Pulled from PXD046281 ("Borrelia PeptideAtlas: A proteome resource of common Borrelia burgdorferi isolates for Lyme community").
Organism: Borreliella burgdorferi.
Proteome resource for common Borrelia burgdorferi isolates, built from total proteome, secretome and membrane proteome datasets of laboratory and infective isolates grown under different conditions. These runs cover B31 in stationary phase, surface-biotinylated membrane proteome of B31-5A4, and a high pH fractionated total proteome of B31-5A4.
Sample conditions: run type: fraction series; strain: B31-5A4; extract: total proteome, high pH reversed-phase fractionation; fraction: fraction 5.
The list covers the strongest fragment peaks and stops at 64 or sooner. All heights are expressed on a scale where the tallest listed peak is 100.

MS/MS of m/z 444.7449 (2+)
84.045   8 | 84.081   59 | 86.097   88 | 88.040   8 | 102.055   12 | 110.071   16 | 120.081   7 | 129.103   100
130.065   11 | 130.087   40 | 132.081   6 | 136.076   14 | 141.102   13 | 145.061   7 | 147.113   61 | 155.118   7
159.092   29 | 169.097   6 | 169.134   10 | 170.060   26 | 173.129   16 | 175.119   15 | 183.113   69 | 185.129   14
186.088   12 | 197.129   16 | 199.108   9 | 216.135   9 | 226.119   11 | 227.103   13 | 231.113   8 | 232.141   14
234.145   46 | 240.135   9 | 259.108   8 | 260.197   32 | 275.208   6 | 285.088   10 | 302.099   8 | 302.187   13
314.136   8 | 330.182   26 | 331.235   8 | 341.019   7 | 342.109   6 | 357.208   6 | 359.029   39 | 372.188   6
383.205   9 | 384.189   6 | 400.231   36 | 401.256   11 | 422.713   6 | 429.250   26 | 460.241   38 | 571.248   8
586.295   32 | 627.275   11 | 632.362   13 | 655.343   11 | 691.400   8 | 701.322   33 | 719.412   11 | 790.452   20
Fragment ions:
| m/z | ion |
|---|---|
| 147.113 | y_1 +K |
| 260.197 | y_2 +L |
| 400.231 | b_3 +KN[+0.9840]R |
| 129.103 | y_1-H2O |
| 130.087 | y_1-NH3 |
| 357.208 | y_3-NH3 |
| 372.188 | y_6-NH3++ |
| 226.119 | b_2-H2O |
| 227.103 | b_2-NH3 |
| 383.205 | b_3-NH3 |
| 216.135 | a_2 |
| 84.081 | imm K-NH3 |
| 86.097 | imm L/I |
Plausible peptides:
* KN[+0.9840]RN[+0.9840]NLK | 0.80
* KN[+0.9840]RNN[+0.9840]LK | 0.05
* something unlisted | 0.15
These differ only in where the modification sits.
Observed mass: 887.475 Da